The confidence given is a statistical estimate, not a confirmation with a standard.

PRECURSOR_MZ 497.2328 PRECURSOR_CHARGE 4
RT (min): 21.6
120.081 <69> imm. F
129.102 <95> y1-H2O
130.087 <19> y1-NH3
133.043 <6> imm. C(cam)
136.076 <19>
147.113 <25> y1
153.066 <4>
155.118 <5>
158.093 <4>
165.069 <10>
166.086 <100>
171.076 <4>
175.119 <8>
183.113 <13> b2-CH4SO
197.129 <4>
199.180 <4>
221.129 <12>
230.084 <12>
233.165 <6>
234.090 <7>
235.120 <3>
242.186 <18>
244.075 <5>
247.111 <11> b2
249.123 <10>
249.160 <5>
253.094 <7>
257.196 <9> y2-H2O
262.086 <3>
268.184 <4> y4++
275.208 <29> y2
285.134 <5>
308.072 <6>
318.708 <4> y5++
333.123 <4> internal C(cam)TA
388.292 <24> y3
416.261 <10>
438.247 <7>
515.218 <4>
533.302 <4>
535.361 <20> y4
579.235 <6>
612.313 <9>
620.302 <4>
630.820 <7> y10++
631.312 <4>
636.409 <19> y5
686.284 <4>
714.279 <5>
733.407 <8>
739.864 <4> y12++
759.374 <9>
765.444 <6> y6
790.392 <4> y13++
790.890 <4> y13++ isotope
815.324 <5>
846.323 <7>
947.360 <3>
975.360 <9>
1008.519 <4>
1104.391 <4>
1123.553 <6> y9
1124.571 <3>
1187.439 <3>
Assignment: VM(ox)C(cam)TAFHDNEETFLKK [confident, 99%]
Modified residues: oxidation on M2 and carbamidomethylation on C3
Calculated monoisotopic mass: 1984.9023 Da
Mass error: -0.1 ppm
Explained intensity: 51%
Organism: Homo sapiens
Neutral mass: 1984.902 Da
Peptide ends: one end was not made by the enzyme
Residues whose order the peaks leave open: V1-M2, A5-F6, D8-E10

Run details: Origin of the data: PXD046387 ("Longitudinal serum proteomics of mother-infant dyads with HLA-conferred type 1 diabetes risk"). Sample origin: Homo sapiens. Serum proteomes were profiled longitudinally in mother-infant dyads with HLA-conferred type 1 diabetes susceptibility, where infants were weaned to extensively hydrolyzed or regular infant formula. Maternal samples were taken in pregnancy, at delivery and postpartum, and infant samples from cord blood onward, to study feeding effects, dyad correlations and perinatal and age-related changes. Sample details: material: serum; clinical group: HLA-conferred type 1 diabetes risk. The digestion used trypsin. For these measurements the instrument was Q Exactive HF and fragmentation was done by HCD.